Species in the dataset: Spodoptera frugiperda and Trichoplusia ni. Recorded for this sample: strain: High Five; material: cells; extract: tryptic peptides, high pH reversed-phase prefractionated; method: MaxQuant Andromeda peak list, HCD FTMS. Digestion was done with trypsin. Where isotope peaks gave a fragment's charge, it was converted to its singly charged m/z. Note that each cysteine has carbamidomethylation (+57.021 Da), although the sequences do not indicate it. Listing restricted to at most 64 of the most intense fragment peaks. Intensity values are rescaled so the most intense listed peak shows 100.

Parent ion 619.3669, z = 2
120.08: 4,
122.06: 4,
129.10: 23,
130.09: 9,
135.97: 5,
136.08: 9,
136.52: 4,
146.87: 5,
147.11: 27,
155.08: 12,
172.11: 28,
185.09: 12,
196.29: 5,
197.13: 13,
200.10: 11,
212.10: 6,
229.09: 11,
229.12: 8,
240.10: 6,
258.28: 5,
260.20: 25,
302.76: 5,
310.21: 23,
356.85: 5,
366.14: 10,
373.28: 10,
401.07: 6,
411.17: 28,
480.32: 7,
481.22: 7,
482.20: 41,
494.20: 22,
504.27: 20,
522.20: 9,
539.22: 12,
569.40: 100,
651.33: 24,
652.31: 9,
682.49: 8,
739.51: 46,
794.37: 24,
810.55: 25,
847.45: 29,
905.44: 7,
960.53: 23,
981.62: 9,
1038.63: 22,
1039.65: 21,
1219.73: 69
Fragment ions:
y1-H2O 129.10
y1-NH3 130.09
y1 147.11
a2 172.11
internal PV 197.13
b2 200.10
internal GGN 229.09
b3-NH3 240.10
y2 260.20
internal IPV 310.21
y3 373.28
b5-NH3 411.17
b6-H2O 481.22
b6-NH3 482.20
b7-NH3 539.22
y5 569.40
b8-H2O 651.33
b8-NH3 652.31
y6 682.49
y7 739.51
y8 810.55
b10-H2O 847.45
b11-H2O 960.53
y10 981.62
y11 1038.63
Candidate: QAGGNAGIPVIIK - 99%
Molecular formula: C55H96N16O16
Calculated mass: 1236.7190 Da
Matched intensity: 66%
Bond coverage: 9 of 12
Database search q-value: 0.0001
Neutral mass: 1236.719 Da
Residues the ladder does not order: Q1-A2, G4-N5, P9-V10